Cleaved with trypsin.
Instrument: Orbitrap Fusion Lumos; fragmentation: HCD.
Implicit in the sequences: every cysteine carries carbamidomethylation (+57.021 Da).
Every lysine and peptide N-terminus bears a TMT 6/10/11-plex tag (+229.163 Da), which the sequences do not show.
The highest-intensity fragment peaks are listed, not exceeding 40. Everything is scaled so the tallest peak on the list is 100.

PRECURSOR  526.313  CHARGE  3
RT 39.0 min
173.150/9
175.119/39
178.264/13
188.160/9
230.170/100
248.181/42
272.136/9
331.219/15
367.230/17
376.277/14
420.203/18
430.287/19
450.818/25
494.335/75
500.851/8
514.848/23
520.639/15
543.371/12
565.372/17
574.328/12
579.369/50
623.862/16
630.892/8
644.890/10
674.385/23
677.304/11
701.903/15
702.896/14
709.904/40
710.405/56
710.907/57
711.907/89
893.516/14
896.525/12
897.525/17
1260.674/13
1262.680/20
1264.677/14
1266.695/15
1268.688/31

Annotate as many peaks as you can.
  175.119 y1 +R
  420.203 y3 +MN
  677.304 y5 +QE
  574.328 y7++ +LK
  623.862 y8++ +V
  331.219 b1 +T
  430.287 b2 +V
  543.371 b3 +L
  450.818 b4++ +K
  514.848 b5++ +Q
  579.369 b6++ +E
  644.890 b7++ +M
  272.136 y2-NH3
  520.639 precursor-NH3+++
  230.170 tag ion

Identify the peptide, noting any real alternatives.
TVLKQEMNR
Chance of being right: 99%

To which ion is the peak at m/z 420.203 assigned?
The peak at m/z 420.203 comes from y3, that is, the last 3 residues (MNR), charge 1+.